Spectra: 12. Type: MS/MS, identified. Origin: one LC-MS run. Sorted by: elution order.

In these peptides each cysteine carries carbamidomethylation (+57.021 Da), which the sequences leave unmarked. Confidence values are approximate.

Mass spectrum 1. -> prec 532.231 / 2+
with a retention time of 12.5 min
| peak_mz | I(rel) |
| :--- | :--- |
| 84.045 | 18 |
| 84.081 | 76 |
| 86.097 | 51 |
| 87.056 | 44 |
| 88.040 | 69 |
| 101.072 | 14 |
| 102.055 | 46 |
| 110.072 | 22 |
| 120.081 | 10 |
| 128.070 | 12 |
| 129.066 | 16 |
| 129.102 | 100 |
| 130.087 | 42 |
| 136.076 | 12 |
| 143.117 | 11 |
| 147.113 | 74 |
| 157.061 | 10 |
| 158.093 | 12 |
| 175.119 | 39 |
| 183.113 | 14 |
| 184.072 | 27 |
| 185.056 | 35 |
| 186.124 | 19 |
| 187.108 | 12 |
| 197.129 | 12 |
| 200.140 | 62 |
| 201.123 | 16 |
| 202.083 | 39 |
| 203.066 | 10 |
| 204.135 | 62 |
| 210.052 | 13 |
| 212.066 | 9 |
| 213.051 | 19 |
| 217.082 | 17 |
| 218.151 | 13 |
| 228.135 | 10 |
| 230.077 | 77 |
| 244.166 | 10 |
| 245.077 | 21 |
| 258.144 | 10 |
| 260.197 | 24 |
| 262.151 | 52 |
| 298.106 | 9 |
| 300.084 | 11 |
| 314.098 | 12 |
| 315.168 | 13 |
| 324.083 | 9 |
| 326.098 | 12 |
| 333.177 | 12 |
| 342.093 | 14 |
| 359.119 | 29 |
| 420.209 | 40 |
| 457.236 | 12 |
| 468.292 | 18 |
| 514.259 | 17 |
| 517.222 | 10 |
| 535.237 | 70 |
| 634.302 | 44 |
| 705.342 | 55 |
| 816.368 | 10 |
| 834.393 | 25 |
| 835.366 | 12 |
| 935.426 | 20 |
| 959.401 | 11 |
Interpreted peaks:
E-H2O immonium 84.045
K-NH3 immonium 84.081
a1 87.056
D immonium 88.040
E immonium 102.055
y1-H2O 129.102
y1-NH3 130.087
y1 147.113
int DS-H2O 185.056
y2-H2O 186.124
y2-NH3 187.108
a2 202.083
int DS 203.066
y2 204.135
b2-H2O 212.066
b2-NH3 213.051
int SE 217.082
b2 230.077
int DE 245.077
y3-H2O 315.168
y3 333.177
b3-NH3 342.093
b3 359.119
y4 420.209
y5-H2O 517.222
y5 535.237
y6 634.302
y7 705.342
y8-H2O 816.368
y8 834.393
ID: NDEAVDSEGK
Chance of being right: 99%
Lower-ranked matches: none found
Modifications: none
Elemental formula: C41H66N12O21
Calculated mass: 1062.4465 Da

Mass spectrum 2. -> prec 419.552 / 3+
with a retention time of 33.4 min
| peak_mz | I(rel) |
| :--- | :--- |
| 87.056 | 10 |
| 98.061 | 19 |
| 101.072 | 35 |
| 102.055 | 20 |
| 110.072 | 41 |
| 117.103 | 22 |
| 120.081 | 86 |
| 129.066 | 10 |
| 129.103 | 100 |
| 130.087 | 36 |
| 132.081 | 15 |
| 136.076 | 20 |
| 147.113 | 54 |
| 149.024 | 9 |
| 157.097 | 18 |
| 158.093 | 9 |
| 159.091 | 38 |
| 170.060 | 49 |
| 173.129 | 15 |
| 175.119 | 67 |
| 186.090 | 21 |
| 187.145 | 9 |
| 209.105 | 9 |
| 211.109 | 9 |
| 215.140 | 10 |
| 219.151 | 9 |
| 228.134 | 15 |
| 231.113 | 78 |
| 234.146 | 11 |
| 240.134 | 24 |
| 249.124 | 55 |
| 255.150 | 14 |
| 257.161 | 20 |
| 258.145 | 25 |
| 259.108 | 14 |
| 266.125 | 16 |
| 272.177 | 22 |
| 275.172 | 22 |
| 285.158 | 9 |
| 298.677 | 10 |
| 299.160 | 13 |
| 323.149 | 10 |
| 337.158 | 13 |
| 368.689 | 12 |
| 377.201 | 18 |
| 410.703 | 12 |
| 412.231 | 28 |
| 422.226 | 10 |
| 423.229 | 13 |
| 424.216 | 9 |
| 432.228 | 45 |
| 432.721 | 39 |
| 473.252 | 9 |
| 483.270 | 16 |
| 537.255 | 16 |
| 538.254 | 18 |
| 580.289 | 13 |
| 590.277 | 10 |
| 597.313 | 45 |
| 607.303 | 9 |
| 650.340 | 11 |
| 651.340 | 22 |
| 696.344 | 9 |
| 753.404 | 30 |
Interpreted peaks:
N immonium 87.056
Q immonium 101.072
a1 102.055
H immonium 110.072
F immonium 120.081
y1-H2O 129.103
y1-NH3 130.087
y1 147.113
a2 249.124
y2-H2O 257.161
y2-NH3 258.145
b2-H2O 259.108
y2 275.172
int VQG 285.158
y5²⁺ 299.160
int NAH 323.149
y7-NH3²⁺ 368.689
y7²⁺ 377.201
y3 412.231
int FVQG 432.228
y8-NH3²⁺ 432.721
y4 483.270
y5-NH3 580.289
y5 597.313
y7 753.404
ID: EFVQGVNAHQK
Chance of being right: 99%
Lower-ranked matches: none found
Modifications: none
Elemental formula: C55H85N17O17
Calculated mass: 1255.6309 Da

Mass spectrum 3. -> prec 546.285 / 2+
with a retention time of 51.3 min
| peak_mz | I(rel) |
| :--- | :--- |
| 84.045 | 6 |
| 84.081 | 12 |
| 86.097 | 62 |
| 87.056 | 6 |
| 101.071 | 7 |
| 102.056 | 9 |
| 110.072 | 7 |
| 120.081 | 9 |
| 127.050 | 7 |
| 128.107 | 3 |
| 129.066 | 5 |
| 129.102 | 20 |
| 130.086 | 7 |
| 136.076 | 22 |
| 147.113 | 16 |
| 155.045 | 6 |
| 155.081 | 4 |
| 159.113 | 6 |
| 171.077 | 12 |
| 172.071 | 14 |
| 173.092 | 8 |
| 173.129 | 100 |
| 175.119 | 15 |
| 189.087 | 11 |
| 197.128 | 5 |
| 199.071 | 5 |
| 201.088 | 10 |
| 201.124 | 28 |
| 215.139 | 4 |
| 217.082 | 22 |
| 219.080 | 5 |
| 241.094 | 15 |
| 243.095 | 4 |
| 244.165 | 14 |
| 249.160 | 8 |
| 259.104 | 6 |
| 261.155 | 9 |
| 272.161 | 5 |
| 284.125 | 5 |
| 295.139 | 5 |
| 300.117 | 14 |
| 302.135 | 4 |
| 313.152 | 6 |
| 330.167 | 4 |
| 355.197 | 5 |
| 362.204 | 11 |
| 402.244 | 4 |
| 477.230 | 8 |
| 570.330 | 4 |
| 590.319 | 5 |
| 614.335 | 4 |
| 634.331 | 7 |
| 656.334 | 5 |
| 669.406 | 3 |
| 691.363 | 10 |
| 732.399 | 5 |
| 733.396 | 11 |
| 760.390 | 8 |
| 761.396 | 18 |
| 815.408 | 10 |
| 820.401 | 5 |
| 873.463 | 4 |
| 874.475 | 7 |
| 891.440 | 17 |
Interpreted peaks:
E-H2O immonium 84.045
K-NH3 immonium 84.081
L/I immonium 86.097
N immonium 87.056
E immonium 102.056
y1-H2O 129.102
y1-NH3 130.086
y1 147.113
int AE-CO 173.092
a2 173.129
int DT-CO 189.087
int TL-H2O 197.128
int DT-H2O 199.071
int AE 201.088
b2 201.124
int TL 215.139
int DT 217.082
a3 244.165
y2 261.155
b3 272.161
int AET-H2O 284.125
int AET 302.135
int TLD 330.167
y3 362.204
y4 477.230
y5 590.319
y6 691.363
y7 820.401
y8 891.440
ID: SIAETLDTNK
Chance of being right: 99%
Lower-ranked matches: none found
Modifications: none
Elemental formula: C45H78N12O19
Calculated mass: 1090.5506 Da

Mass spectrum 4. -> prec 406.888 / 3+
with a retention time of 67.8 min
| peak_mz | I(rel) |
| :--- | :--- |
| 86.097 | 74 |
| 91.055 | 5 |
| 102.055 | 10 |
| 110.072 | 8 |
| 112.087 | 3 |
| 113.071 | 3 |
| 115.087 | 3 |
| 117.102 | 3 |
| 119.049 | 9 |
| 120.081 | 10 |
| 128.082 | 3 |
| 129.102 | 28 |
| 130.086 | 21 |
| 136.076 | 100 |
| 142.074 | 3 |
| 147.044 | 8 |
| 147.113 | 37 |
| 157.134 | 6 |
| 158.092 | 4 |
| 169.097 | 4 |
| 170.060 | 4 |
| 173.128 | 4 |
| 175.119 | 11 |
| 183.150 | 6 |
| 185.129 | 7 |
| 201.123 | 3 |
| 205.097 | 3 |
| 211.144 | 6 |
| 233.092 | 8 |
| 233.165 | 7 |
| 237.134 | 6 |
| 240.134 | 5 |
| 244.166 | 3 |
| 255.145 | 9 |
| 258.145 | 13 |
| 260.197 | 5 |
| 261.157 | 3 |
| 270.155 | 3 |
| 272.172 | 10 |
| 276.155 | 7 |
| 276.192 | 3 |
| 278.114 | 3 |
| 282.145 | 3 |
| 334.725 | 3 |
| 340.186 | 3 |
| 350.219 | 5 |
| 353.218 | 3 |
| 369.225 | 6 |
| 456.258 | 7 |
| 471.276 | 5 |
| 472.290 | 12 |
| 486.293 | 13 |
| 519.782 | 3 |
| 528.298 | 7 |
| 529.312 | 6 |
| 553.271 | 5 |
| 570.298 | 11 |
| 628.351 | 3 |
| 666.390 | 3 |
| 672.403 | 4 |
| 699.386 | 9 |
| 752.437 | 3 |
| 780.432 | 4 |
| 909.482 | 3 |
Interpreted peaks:
L/I immonium 86.097
E immonium 102.055
R-NH3 immonium 112.087
y1-H2O 129.102
y1-NH3 130.086
Y immonium 136.076
y1 147.113
int AL-CO 157.134
int PL-CO 183.150
int AL 185.129
int PL 211.144
y2-H2O 258.145
y2 276.155
b2 278.114
int PLE 340.186
int ALRD 456.258
y8²⁺ 471.276
y4 486.293
y9-NH3²⁺ 519.782
y9²⁺ 528.298
ID: YNALRDPLEK
Chance of being right: 99%
Lower-ranked matches: none found
Modifications: none
Elemental formula: C54H87N15O17
Calculated mass: 1217.6404 Da

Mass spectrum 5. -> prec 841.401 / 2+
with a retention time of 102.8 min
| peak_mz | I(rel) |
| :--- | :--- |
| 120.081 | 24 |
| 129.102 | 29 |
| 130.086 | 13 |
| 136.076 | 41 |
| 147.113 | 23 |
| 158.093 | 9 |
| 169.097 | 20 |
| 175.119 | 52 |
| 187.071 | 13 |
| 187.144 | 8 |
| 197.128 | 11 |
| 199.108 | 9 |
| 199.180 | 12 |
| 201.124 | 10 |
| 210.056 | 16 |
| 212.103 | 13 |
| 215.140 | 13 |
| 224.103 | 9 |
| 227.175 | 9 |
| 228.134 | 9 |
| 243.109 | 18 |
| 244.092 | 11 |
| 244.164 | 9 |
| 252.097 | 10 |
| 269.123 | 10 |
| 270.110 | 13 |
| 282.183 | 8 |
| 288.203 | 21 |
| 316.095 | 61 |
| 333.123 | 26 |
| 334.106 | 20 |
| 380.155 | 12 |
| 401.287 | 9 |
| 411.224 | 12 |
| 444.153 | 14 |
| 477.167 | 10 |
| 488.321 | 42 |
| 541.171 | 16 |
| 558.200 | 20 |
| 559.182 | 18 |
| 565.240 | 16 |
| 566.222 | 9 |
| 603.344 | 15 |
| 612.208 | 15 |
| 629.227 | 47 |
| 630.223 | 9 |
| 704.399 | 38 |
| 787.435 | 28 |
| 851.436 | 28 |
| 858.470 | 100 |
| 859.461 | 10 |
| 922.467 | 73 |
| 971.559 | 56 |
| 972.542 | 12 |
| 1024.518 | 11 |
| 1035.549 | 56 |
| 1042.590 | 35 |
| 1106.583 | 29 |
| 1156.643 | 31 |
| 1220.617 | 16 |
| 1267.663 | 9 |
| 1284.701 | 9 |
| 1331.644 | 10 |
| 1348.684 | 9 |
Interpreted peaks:
y1-NH3 158.093
y1 175.119
b2 187.071
int LL-CO 199.180
int SL 201.124
int LL 227.175
int QN 243.109
b3-CH4SO 270.110
y2 288.203
b3-H2O 316.095
int GM(ox)Q 333.123
b3 334.106
y3 401.287
b4-H2O 444.153
y4 488.321
b5-H2O 558.200
b5-NH3 559.182
y5 603.344
b6-H2O 629.227
b6-NH3 630.223
y6 704.399
y7-CH4SO 787.435
y7 851.436
y8-CH4SO 858.470
y8 922.467
y9 1035.549
y10-CH4SO 1042.590
y10 1106.583
y11 1220.617
y12 1348.684
ID: EGM(ox)QNALAM(ox)TDSLLR
Chance of being right: 99%
Lower-ranked matches: none found
Modifications: oxidation on M3 and oxidation on M9
Elemental formula: C67H116N20O26S2
Calculated mass: 1680.7811 Da

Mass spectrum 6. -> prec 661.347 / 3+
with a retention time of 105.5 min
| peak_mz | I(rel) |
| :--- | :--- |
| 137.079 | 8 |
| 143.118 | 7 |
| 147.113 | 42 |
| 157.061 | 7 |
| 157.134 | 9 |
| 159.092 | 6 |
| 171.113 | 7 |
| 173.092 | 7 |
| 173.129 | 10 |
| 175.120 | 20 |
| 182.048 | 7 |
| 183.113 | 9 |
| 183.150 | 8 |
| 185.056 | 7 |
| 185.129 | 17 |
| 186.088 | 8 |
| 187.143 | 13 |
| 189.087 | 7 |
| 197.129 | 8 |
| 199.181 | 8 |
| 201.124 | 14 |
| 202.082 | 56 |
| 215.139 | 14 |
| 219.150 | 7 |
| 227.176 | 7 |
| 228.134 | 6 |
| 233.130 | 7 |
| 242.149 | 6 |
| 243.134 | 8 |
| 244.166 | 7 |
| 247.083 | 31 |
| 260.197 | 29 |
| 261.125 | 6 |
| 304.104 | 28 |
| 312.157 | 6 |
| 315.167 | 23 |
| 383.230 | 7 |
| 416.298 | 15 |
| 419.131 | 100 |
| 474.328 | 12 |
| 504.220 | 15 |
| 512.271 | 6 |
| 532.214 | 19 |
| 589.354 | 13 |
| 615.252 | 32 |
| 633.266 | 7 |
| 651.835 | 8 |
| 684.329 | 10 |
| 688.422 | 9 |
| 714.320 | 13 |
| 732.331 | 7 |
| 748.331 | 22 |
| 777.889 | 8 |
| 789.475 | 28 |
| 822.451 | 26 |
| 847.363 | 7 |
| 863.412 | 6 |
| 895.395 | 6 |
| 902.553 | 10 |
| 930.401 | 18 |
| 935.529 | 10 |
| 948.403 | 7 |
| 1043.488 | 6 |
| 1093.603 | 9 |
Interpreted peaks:
y1 147.113
b2-NH3 185.056
b2 202.082
int LGA 242.149
b3 315.167
y3 416.298
y15²⁺ 777.889
y7 822.451
y8 935.529
y10 1093.603
ID: SNLLATSSDGTLGAYDLRK
Chance of being right: 90%
Lower-ranked matches: none found
Modifications: none
Elemental formula: C84H140N24O31
Calculated mass: 1981.0116 Da

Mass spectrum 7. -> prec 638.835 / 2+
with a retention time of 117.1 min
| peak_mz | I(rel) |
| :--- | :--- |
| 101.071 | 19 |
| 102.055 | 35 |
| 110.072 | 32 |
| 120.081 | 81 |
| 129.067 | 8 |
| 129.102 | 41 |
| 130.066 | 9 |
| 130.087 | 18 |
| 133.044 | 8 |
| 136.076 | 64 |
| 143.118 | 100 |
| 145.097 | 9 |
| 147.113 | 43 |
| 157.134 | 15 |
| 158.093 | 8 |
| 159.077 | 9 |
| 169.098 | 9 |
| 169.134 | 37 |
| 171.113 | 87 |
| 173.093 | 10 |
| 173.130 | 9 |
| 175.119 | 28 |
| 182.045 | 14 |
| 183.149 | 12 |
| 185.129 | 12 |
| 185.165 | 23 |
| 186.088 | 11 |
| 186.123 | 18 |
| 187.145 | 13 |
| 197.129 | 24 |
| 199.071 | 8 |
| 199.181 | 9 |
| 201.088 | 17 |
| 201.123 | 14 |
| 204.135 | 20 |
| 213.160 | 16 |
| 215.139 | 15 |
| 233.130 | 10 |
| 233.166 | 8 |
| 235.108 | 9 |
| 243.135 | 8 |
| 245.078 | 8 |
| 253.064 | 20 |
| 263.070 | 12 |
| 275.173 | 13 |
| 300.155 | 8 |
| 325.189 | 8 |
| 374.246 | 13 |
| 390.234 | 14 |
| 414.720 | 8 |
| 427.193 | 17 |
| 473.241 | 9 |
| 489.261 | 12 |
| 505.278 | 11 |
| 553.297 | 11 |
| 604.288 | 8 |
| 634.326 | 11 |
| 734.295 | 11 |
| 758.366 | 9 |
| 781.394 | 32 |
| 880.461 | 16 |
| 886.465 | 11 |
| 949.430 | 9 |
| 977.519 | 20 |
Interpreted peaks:
E immonium 102.055
F immonium 120.081
y1-H2O 129.102
y1-NH3 130.087
a2 143.118
y1 147.113
b2 171.113
y2-NH3 201.123
y3 275.173
b3 300.155
y4 374.246
int EPVF 473.241
y9²⁺ 489.261
y5 505.278
y6 634.326
y7 781.394
y8 880.461
y9 977.519
ID: VAEPVFEMVGAK
Chance of being right: 99%
Lower-ranked matches: none found
Modifications: none
Elemental formula: C58H93N13O17S
Calculated mass: 1275.6533 Da

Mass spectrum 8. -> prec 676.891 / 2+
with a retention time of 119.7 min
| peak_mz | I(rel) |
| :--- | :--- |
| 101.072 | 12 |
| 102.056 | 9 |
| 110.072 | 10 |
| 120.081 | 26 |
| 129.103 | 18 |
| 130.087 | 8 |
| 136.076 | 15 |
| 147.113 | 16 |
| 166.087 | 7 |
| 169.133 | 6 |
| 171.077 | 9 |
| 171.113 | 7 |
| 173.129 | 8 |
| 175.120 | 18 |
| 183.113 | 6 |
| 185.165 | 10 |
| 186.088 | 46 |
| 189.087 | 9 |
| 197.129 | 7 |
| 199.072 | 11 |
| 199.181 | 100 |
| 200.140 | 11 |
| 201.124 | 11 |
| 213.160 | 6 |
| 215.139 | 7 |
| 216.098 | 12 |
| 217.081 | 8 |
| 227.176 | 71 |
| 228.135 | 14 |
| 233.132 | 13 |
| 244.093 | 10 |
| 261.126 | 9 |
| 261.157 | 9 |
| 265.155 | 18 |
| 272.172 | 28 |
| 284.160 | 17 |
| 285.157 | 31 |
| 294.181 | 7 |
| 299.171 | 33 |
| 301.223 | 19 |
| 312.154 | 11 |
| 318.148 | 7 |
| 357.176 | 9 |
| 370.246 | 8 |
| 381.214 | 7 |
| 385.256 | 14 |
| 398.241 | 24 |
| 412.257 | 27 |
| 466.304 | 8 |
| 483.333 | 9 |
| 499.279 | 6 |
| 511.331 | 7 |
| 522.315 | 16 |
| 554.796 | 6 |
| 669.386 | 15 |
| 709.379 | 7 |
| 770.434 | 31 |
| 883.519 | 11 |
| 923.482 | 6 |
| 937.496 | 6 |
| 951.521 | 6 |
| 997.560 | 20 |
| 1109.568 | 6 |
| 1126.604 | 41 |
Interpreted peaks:
E immonium 102.056
H immonium 110.072
F immonium 120.081
y1 175.120
int LT-H2O 197.129
a2 199.181
int NL-CO 200.140
int LT 215.139
int EN-CO 216.098
b2 227.176
int NL 228.135
int EN 244.093
y2 272.172
int IEN 357.176
y3 385.256
y8²⁺ 499.279
y4 522.315
y9-H2O²⁺ 554.796
y5 669.386
y6 770.434
y7 883.519
y8 997.560
y9-NH3 1109.568
y9 1126.604
ID: IIENLTFHLPR
Chance of being right: 99%
Lower-ranked matches: none found
Modifications: none
Elemental formula: C63H101N17O16
Calculated mass: 1351.7612 Da

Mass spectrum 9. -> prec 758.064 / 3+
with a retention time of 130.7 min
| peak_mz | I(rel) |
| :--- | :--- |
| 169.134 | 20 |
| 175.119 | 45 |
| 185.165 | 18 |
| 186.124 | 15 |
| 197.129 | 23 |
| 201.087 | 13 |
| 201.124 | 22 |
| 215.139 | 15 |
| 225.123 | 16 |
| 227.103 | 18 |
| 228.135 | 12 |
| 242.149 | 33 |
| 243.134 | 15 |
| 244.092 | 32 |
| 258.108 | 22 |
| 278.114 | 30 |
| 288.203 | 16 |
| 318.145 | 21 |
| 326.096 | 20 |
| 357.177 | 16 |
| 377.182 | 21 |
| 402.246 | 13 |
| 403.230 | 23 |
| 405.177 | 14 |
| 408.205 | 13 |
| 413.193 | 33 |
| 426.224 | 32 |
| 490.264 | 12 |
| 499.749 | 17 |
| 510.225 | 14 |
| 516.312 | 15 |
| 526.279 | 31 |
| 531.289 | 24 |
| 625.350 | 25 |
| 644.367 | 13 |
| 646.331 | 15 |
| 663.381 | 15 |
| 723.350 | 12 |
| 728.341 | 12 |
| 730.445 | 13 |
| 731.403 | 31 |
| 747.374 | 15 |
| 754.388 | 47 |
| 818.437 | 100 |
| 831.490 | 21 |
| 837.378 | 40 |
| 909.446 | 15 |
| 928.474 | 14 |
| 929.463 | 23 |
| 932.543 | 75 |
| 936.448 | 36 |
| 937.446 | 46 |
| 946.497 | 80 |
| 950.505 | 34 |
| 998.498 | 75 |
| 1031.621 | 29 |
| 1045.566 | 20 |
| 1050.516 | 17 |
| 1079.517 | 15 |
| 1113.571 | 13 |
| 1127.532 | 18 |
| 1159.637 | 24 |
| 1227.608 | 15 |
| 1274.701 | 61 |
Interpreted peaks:
y1 175.119
y2 288.203
int LEN 357.177
int VYN 377.182
y3 402.246
b3 413.193
b7²⁺ 426.224
b4 526.279
y4 531.289
b5 625.350
y5 644.367
y6 731.403
b6 754.388
y7 818.437
y8-H2O 928.474
y8-NH3 929.463
y8 946.497
b8 950.505
y9 1045.566
b9 1113.571
b10 1227.608
ID: FQHIVEPVYNVQSSLENIR
Chance of being right: 99%
Lower-ranked matches: none found
Modifications: none
Elemental formula: C102H158N28O31
Calculated mass: 2271.1648 Da

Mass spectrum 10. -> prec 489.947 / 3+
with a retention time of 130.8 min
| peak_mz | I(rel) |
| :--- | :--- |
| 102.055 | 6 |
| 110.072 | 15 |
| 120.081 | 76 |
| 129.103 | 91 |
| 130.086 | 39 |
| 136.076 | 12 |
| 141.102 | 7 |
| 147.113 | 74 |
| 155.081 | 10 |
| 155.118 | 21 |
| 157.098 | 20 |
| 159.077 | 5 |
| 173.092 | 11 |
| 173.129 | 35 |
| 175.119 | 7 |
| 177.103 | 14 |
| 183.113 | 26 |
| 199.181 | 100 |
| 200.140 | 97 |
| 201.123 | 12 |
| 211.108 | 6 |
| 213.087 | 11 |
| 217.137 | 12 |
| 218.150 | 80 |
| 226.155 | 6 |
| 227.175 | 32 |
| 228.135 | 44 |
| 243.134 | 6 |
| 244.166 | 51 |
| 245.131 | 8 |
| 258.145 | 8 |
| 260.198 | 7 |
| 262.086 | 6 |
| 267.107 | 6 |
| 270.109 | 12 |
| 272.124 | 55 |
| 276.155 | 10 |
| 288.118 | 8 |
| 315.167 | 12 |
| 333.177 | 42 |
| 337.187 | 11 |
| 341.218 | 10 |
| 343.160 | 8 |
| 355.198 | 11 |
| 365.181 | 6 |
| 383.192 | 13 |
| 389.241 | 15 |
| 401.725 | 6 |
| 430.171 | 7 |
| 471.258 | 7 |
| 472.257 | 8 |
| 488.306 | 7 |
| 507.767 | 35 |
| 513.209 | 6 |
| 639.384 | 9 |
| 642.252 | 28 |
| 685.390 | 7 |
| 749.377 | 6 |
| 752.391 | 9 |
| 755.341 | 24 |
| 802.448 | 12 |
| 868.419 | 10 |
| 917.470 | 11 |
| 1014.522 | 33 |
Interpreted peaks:
E immonium 102.055
H immonium 110.072
y1-H2O 129.103
y1-NH3 130.086
Y immonium 136.076
y1 147.113
a2 199.181
b2 227.175
y2 260.198
b3 341.218
y6²⁺ 401.725
int YHE 430.171
y8²⁺ 507.767
int PDYH 513.209
y5 639.384
int PDYHE 642.252
int PDYHEI 755.341
y6 802.448
y7 917.470
y8 1014.522
ID: LLNIPDYHEIIK
Chance of being right: 99%
Lower-ranked matches: none found
Modifications: none
Elemental formula: C69H110N16O19
Calculated mass: 1466.8133 Da

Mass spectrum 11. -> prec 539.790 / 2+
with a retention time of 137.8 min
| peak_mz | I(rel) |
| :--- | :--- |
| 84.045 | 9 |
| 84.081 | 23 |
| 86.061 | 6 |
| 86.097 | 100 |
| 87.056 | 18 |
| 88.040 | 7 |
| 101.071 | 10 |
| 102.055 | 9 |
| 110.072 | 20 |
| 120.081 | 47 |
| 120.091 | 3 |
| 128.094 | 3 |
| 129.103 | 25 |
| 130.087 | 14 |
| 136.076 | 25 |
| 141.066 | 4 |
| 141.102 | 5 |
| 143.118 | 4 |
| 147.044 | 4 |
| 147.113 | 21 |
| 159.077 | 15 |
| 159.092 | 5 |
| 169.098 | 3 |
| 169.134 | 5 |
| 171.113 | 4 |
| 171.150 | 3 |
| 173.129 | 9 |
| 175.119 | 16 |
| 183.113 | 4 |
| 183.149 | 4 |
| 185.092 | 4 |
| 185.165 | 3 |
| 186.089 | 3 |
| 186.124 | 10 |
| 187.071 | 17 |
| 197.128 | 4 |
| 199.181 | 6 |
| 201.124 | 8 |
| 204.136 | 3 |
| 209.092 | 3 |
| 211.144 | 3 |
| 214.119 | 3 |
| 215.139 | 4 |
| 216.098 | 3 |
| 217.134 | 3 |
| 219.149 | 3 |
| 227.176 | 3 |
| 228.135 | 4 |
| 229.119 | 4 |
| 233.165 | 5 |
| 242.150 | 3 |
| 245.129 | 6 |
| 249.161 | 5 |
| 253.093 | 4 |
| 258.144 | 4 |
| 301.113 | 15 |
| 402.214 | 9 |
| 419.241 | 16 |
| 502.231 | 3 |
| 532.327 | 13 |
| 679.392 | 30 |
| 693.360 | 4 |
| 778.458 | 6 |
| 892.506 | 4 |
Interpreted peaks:
L/I immonium 86.097
N immonium 87.056
a1 88.040
F immonium 120.081
a2 159.077
y1 175.119
int LP-CO 183.149
int AN 186.089
int NV-CO 186.124
b2 187.071
int LP 211.144
int NV 214.119
int PF-CO 217.134
int PF 245.129
b3 301.113
y3-NH3 402.214
y3 419.241
y4 532.327
y5 679.392
y6 778.458
y7 892.506
ID: DANVFLPFR
Chance of being right: 99%
Lower-ranked matches: none found
Modifications: none
Elemental formula: C51H75N13O13
Calculated mass: 1077.5607 Da

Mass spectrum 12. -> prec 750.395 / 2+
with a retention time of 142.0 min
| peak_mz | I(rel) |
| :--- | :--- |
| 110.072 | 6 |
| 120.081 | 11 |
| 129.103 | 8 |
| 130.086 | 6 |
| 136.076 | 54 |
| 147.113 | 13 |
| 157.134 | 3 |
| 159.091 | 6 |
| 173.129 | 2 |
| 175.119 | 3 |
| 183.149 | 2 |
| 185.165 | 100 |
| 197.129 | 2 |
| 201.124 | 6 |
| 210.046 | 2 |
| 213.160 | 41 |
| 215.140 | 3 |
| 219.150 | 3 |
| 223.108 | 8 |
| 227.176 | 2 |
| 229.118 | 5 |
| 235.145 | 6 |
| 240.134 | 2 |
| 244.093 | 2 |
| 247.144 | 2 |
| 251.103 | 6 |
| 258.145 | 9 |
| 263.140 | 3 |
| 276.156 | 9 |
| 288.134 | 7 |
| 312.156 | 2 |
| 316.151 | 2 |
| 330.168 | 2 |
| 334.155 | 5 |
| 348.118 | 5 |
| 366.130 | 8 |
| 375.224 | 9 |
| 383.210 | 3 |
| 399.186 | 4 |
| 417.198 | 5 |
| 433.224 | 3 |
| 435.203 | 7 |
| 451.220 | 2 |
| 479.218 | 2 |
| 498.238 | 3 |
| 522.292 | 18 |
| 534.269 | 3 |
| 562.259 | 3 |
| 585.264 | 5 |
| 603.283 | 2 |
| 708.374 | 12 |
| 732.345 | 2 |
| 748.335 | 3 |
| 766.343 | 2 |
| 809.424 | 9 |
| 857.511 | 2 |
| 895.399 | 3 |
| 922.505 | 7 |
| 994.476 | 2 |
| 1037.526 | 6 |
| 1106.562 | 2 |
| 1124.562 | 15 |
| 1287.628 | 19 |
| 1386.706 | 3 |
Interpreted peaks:
F immonium 120.081
y1-H2O 129.103
y1-NH3 130.086
Y immonium 136.076
y1 147.113
W immonium 159.091
a2 185.165
int LT-H2O 197.129
int DL-CO 201.124
b2 213.160
int LT 215.140
int FV-CO 219.150
int YS-CO 223.108
int DL 229.118
int VY-CO 235.145
int FV 247.144
int YS 251.103
y2-H2O 258.145
int VY 263.140
y2 276.156
int TW 288.134
int DLT-H2O 312.156
int SDL 316.151
int DLT 330.168
int WF 334.155
int YSD-H2O 348.118
int YSD 366.130
y3 375.224
int SDLT 417.198
int WFV 433.224
int TWF 435.203
int YSDL 479.218
y4 522.292
int TWFV 534.269
y5 708.374
y6 809.424
y7 922.505
y8 1037.526
y9-H2O 1106.562
y9 1124.562
y10 1287.628
y11 1386.706
ID: IVYSDLTWFVEK
Chance of being right: 99%
Lower-ranked matches: none found
Modifications: none
Elemental formula: C73H106N14O20
Calculated mass: 1498.7708 Da

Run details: The study's record names Caenorhabditis elegans and Homo sapiens. The proteins underwent trypsin digestion. The instrument was Q Exactive HF, and the fragmentation method was HCD.